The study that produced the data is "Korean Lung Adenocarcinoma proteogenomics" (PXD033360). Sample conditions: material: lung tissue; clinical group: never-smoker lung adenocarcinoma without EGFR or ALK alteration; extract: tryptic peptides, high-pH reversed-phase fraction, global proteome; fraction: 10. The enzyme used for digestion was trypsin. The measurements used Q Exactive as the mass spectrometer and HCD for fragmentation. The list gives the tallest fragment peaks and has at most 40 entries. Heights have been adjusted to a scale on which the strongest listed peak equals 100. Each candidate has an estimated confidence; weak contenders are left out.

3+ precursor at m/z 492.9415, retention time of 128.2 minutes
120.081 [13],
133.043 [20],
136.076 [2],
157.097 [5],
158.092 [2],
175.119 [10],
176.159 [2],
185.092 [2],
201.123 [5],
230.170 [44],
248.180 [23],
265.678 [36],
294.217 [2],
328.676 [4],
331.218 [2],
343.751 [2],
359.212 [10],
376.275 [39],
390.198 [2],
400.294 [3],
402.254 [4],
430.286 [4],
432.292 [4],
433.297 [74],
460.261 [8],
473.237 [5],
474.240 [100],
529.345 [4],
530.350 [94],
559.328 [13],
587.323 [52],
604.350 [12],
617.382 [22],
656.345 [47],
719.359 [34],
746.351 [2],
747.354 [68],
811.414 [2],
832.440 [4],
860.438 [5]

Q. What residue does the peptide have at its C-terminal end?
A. K, lysine.

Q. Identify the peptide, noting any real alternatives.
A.
1) [TMT6plex]-EDLC[Carbamidomethyl]ISPGK[TMT6plex] (confidence 99%)

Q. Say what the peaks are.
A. 133.043: immonium C(cam), 157.097: int. SP-CO, 185.092: int. SP, 201.123: int. IS, 230.170: tag ion, 265.678: y3++, 331.218: a1, 359.212: b1, 376.275: y1, 433.297: y2, 474.240: b2, 530.350: y3, 559.328: a3, 587.323: b3, 617.382: y4, 719.359: a4, 747.354: b4, 832.440: a5, 860.438: b5